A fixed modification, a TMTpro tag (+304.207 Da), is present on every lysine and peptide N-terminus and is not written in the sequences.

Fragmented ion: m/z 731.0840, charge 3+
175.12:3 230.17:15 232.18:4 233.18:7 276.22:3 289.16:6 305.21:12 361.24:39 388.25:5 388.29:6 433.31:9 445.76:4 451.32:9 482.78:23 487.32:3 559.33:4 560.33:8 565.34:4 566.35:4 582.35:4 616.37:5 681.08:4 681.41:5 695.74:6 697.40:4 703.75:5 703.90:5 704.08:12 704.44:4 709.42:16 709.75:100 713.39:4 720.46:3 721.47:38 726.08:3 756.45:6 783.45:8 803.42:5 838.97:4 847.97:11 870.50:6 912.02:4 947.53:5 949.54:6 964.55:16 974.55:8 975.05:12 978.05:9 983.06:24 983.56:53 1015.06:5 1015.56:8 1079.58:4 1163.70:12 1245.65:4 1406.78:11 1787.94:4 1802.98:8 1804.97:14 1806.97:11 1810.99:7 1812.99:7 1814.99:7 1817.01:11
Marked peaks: y1 at 451.32; y4 at 721.47; y4^2+ at 361.24; y6 at 964.55; y6^2+ at 482.78; y7 at 1079.58; y8^2+ at 756.45; y10^2+ at 870.50; y1-H2O at 433.31; y4-NH3 at 704.44; y6-NH3 at 947.53; b2-CH4SO at 487.32; b3-CH4SO at 616.37; b5-CH4SO at 1163.70; b7-CH4SO at 1406.78; p-CH4SO^3+ at 709.75; tag ion at 305.21
First choice: M[Oxidation]VEKDQDGGRK
How sure: high
PTMs: oxidation on M1
Mass error: +2.4 ppm
Matched intensity: 45%
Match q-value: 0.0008
Precursor neutral mass: 2190.230 Da
Stretches of unproven order: V2-E3, Q6-D7, G8-R10

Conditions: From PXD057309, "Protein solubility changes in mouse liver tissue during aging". Source organism: Mus musculus. Sample details: run type: fraction series; material: liver; fraction: 40. The proteins were cleaved with trypsin. The mass spectrometer used was Orbitrap Exploris 480, with HCD as the fragmentation method.